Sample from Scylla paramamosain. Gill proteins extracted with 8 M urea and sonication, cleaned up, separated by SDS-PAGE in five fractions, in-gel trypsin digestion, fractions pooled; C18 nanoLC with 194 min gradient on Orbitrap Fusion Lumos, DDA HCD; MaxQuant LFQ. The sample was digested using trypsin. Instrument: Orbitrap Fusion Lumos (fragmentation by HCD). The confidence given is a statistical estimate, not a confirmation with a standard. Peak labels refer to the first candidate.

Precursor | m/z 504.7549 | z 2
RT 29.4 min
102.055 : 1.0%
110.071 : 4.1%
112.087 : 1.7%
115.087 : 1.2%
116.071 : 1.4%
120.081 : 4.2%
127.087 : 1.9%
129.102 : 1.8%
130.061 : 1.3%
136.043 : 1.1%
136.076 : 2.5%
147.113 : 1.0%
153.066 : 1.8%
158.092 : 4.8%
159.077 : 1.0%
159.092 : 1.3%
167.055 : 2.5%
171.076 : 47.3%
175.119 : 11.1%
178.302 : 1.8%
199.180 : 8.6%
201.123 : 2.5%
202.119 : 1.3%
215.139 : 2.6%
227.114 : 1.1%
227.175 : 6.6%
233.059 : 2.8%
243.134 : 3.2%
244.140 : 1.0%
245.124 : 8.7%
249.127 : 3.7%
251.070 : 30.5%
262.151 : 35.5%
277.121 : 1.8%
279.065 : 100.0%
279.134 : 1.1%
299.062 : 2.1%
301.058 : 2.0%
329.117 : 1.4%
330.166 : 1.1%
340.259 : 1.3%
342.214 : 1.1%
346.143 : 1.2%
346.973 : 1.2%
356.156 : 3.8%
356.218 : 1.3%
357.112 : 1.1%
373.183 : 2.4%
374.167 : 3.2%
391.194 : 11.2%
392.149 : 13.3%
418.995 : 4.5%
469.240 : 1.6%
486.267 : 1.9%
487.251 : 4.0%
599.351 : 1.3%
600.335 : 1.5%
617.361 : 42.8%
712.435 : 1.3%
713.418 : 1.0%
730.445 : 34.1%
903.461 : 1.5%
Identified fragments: 175.119 [y1], 262.151 [y2], 391.194 [y3], 617.361 [y5], 730.445 [y6], 279.065 [b2], 392.149 [b3], 158.092 [y1-NH3], 244.140 [y2-H2O], 245.124 [y2-NH3], 373.183 [y3-H2O], 374.167 [y3-NH3], 486.267 [y4-H2O], 487.251 [y4-NH3], 599.351 [y5-H2O], 600.335 [y5-NH3], 712.435 [y6-H2O], 713.418 [y6-NH3], 251.070 [a2], 199.180 [LI-CO internal], 215.139 [LE-CO internal], 227.175 [LI internal], 243.134 [LE internal], 249.127 [M[Dioxidation]L-CO internal], 277.121 [M[Dioxidation]L internal], 330.166 [LES internal], 340.259 [LIL internal], 356.218 [ILE internal], 102.055 [imm. E], 112.087 [imm. R-NH3]
Likeliest peptide: DM[Dioxidation]LILESR
Confidence in the match: 0.85
Elemental formula: C41H73N11O16S; Monoisotopic mass: 1007.4957 Da; Explained intensity: 76%; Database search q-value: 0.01; Measured neutral mass: 1007.495 Da